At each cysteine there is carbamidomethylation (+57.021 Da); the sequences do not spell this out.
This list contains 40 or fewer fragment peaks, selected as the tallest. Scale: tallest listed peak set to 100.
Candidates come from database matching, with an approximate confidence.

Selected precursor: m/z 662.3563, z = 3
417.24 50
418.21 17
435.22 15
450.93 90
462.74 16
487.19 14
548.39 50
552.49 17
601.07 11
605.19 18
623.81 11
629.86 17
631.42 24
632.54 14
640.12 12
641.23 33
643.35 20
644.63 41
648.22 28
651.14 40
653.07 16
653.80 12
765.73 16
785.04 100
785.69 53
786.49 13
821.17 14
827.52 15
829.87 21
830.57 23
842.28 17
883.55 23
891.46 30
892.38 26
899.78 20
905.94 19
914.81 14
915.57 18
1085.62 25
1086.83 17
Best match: AVRENATLTELRVDNQR (very strong)
Mods: none; Formula: C81H141N29O29; Calculated mass: 1984.0450 Da; Precursor mass error: +1.0 ppm; Bonds covered: 8 of 16; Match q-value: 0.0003; Observed mass: 1984.047 Da; Residues the ladder does not order: A1-R3, N5-A6, T7-E10, L11-R12, V13-D14
Fragment assignments: 417.24 is y3; 418.21 is y3 M+1; 450.93 is y7^2+; 631.42 is y5; 641.23 is b6; 765.73 is y13^2+; 785.04 is b14^2+; 829.87 is y14^2+; 842.28 is b15^2+; 883.55 is y7-NH3; 905.94 is b16^2+; 1085.62 is b10

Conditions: The sample was taken from Mus musculus. Conditions of this sample: strain: C57BL/6J; material: soleus muscle; treatment: hypergravity. The digestion used trypsin. Instrument: LTQ Orbitrap Elite. Fragment tolerance: 0.5 m/z.